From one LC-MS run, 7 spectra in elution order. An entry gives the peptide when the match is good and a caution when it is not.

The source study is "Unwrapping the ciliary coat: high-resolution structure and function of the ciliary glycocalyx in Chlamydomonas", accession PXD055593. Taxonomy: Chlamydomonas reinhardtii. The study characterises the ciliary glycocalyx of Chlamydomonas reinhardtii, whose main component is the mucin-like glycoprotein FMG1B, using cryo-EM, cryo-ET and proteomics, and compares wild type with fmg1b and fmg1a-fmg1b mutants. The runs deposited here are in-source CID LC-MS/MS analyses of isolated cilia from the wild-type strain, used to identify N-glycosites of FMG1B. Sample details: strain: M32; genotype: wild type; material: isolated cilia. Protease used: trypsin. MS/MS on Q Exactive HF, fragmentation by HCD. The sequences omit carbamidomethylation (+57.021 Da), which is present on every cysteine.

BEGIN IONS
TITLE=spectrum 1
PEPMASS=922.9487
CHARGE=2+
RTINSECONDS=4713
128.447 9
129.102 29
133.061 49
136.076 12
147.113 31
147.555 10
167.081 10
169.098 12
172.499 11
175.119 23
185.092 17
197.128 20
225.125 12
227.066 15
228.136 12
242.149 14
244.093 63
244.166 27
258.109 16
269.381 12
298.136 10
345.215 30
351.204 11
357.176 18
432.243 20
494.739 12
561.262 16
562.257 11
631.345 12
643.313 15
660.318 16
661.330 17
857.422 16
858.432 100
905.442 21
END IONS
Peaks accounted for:
129.102  y1-18
147.113  y1
227.066  b2-17
244.093  b2
258.109  int. EAG
345.215  y3
357.176  b3
432.243  y4
631.345  y7
Plausible peptides:
- DQLTEEQLQEAGASPTK (highly likely, 90%)
Chemical formula: C76H125N21O32
Calculated mass: 1843.8800 Da
Bonds covered: 6 of 16

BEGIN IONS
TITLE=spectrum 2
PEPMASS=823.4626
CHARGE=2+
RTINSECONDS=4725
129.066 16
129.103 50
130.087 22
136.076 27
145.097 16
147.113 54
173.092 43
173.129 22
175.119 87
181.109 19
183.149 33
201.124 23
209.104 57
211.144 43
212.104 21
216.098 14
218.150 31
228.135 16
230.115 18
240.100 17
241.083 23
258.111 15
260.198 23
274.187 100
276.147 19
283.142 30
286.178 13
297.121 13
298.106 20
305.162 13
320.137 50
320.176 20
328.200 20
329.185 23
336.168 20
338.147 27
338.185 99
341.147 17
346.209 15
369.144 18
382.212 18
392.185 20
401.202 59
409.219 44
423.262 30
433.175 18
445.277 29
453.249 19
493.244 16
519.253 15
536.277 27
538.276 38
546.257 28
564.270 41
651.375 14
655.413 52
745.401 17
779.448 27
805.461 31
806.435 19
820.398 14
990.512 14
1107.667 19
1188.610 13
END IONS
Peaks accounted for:
129.103  y1-18
130.087  y1-17
147.113  y1
173.129  a2
201.124  b2
218.150  y2
283.142  int. PAN
320.137  int. HAE-18
320.176  b3-18
328.200  y3-18
329.185  y3-17
338.147  int. HAE
338.185  b3
346.209  y3
382.212  int. PANV
409.219  b4
445.277  y4
453.249  int. PANVA
655.413  y6
820.398  b8
990.512  b10
1107.667  y11
Plausible peptides:
- TVHAEPANVAPIVQAK isolated at M+1 (almost certain, 99%)
Chemical formula: C73H121N21O22
Calculated mass: 1643.8995 Da
Bonds covered: 10 of 15

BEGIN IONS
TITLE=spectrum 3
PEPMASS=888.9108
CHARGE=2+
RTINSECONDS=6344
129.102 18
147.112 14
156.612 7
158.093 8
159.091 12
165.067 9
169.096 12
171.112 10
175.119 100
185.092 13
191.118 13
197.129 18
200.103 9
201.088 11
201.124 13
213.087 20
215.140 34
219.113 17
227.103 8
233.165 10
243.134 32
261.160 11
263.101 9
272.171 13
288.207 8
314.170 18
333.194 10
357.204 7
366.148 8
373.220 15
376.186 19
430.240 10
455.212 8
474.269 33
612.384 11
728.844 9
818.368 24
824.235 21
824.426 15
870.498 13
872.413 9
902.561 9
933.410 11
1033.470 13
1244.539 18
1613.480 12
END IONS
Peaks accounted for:
158.093  y1-17
175.119  y1
215.140  a2
243.134  b2
314.170  b3
373.220  y3
474.269  y4
818.368  y8
1244.539  y12
Plausible peptides:
- ELAFAPDVDGGDDTPTR isolated at M+1 (highly likely, 90%)
Chemical formula: C75H114N20O30
Calculated mass: 1774.8010 Da
Bonds covered: 7 of 16

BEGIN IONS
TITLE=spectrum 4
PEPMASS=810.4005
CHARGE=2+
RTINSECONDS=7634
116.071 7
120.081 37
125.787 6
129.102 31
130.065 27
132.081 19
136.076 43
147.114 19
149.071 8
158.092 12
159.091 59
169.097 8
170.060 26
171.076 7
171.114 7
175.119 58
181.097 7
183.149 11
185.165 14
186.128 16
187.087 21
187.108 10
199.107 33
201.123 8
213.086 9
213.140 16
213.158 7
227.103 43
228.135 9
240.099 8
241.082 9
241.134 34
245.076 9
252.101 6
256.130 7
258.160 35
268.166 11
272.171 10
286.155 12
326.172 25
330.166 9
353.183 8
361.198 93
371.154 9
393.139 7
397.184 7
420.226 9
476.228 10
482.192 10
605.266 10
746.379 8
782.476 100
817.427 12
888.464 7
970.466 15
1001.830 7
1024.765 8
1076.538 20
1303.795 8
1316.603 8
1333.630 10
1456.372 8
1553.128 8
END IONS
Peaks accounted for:
158.092  y1-17
159.091  imm. W
175.119  y1
258.160  a2
286.155  b2
361.198  y2
397.184  b3-17
476.228  y3
605.266  y4
817.427  y6
888.464  y7
1076.538  y9
1316.603  y11-17
1333.630  y11
Plausible peptides:
- WVQESTALVEDWR isolated at M+1 (almost certain, 99%)
Chemical formula: C73H107N19O23
Calculated mass: 1617.7787 Da
Bonds covered: 8 of 12

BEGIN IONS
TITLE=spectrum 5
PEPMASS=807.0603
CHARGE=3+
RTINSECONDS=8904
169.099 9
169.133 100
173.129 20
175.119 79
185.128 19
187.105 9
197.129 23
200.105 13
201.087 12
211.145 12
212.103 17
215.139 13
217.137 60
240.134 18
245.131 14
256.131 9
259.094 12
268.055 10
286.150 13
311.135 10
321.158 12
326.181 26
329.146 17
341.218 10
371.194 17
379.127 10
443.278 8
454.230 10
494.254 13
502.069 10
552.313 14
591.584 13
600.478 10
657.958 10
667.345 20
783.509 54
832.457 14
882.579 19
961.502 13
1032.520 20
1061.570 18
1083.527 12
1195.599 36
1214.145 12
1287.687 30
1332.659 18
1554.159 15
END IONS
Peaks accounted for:
175.119  y1
217.137  a2
245.131  b2
286.150  y2-17
311.135  int. EAQ-18
329.146  int. EAQ
832.457  y7
961.502  y8
1032.520  y9
1195.599  y10
1332.659  y11
Plausible peptides:
- LMGSIEEAQQHYAELSESIQR (highly likely, 90%)
Chemical formula: C102H163N29O37S
Calculated mass: 2418.1485 Da
Bonds covered: 7 of 20

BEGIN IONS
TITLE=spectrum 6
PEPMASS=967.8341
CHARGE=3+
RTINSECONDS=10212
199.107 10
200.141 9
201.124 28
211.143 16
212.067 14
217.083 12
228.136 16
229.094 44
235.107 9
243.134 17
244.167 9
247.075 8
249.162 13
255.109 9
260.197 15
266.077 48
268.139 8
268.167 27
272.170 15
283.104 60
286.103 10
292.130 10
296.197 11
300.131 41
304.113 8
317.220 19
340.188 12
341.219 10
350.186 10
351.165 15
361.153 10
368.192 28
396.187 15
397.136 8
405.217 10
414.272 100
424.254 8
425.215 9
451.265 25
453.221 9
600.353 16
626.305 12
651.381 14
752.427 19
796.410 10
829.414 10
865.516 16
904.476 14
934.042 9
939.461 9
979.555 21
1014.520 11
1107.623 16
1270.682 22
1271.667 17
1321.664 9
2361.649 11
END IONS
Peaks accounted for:
201.124  b2
296.197  b3-18
424.254  y7-18(2+)
451.265  y3
651.381  y5
752.427  y6
829.414  b8
865.516  y7
979.555  y8
1107.623  y9
1270.682  y10
Plausible peptides:
- LSLASDNQLALESDTAYQNLTTVYLR isolated at M+2 (more likely than not, 80%)
- LSLASDN(+0.98)QLALESDTAYQNLTTVYLR isolated at M+1 (less likely, 5%)
- another sequence or form (less likely, 15%)
Either deamidation, or the instrument picked a heavier isotope.

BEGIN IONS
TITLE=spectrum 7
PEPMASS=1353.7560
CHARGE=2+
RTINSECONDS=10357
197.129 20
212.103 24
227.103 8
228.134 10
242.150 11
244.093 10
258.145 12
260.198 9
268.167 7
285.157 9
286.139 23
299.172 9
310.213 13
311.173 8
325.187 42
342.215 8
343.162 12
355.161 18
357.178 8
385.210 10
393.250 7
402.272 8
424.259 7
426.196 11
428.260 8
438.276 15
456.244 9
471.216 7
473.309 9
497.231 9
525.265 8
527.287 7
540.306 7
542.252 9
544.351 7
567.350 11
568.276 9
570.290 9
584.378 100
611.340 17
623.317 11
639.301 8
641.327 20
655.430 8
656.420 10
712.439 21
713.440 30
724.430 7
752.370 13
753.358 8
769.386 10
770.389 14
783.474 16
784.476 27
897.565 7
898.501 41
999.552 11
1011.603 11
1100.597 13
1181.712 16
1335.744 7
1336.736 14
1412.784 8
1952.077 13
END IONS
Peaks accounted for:
228.134  int. GGL
242.150  int. VAA
258.145  a3
260.198  y2
268.167  int. GLP
285.157  int. AAAA
286.139  b3
299.172  int. VAAG
310.213  int. LPV
325.187  int. GGLP
355.161  int. PEQ
385.210  b4
402.272  y4
426.196  int. PEQA
456.244  b5
473.309  y5
527.287  b6
540.306  int. PVLTE
544.351  y6
568.276  int. PEQAAA
611.340  int. PVLTEA
623.317  b8-18
641.327  b8
898.501  y9
999.552  y10
1100.597  y11
1412.784  y14
1952.077  y19
Plausible peptides:
- N(+0.98)GIVAAGGLPVLTEALQTTPEQAAAALK isolated at M+1 (highly likely, 90%)
Chemical formula: C119H201N31O40
Calculated mass: 2704.4647 Da
Bonds covered: 14 of 27